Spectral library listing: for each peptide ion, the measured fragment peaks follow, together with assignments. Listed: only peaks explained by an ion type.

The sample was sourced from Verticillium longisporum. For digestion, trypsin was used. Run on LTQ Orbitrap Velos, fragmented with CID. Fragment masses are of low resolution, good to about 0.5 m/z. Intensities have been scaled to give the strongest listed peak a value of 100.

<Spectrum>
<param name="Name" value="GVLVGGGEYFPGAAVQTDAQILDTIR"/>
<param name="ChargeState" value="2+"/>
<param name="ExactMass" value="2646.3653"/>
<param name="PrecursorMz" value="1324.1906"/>
<Mz>651.45 814.29 832.26 951.49 961.42 979.44 980.48 1044.48 1076.48 1139.97 1186.51 1189.56 1204.51 1257.73 1273.67 1274.65 1275.55 1372.92 1374.53 1443.67 1444.76 1502.70 1571.91 1603.88 1650.95 1668.97 1670.03 1815.93 1816.94 1979.14 1980.22</Mz>
<h>5 6 4 3 18 36 4 3 3 12 4 9 10 3 18 4 5 10 9 14 4 5 7 2 5 100 27 19 9 7 4</h>
<annotation>"b8-H2O" "b9-H2O" "b9" "a10" "b10-H2O" "b10" "b10 isotope" "y9" "b11" "y22++" "b13-H2O" "y23++" "b13" "b14-H2O" "y11" "y11 isotope" "b14" "y12" "b15" "y13" "y13 isotope" "b16" "y15" "b17" "y16-H2O" "y16" "y16 isotope" "y17" "y17 isotope" "y18" "y18 isotope"</annotation>
</Spectrum>
Reliability: very strong, 99%

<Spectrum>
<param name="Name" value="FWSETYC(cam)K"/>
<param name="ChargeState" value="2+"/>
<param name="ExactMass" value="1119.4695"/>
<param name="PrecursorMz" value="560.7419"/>
<Mz>306.28 307.27 334.07 385.34 470.38 551.86 553.37 571.37 700.44 769.33 787.40 788.49 973.53</Mz>
<h>13 2 27 4 4 60 2 3 6 9 100 7 5</h>
<annotation>"a2" "y2" "b2" "y6-H2O++" "y3" "precursor-H2O++" "y4-H2O" "y4" "y5" "y6-H2O" "y6" "y6 isotope" "y7"</annotation>
</Spectrum>
Reliability: very strong, 99%

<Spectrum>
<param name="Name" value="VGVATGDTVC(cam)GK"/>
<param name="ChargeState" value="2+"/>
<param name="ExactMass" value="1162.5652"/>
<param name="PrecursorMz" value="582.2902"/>
<Mz>204.22 228.18 256.21 299.24 327.18 364.31 365.35 410.37 428.24 463.21 467.29 495.36 504.34 547.34 573.33 679.33 701.29 736.39 782.44 800.44 837.45 908.50 960.34 1064.58</Mz>
<h>9 2 6 5 6 11 2 9 7 4 6 13 9 5 100 12 3 47 4 5 41 30 8 3</h>
<annotation>"y2" "a3" "b3" "a4" "b4" "y3" "y3 isotope" "b5-H2O or y8-H2O++" "b5" "y4" "b6-H2O" "y10-H2O++" "y10++" "y5-NH3" "precursor-H2O++" "y6" "b8" "y7" "b9-H2O" "b9" "y8" "y9" "b10" "y11"</annotation>
</Spectrum>
Reliability: very strong, 99%

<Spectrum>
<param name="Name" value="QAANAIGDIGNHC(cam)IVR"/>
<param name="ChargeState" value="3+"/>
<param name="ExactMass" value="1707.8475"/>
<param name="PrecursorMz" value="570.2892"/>
<Mz>342.89 387.39 439.26 440.23 484.95 542.41 547.47 552.30 553.17 562.22 627.39 662.85 684.44 685.42 719.91 723.30 724.37 755.55 798.57 855.36 856.37</Mz>
<h>3 2 16 2 100 4 12 13 5 9 28 12 5 2 5 30 5 16 3 10 1</h>
<annotation>"y5++" "y3" "b5-NH3" "b5-NH3 isotope" "y8++" "y9++" "y4" "b6-NH3" "b6-NH3 isotope" "y10-H2O++ or y10-NH3++" "y11++" "y12++" "y5" "y5 isotope" "y13++" "b8-H2O" "b8-H2O isotope" "y14++" "y6" "y7" "y7 isotope"</annotation>
</Spectrum>
Reliability: very strong, 99%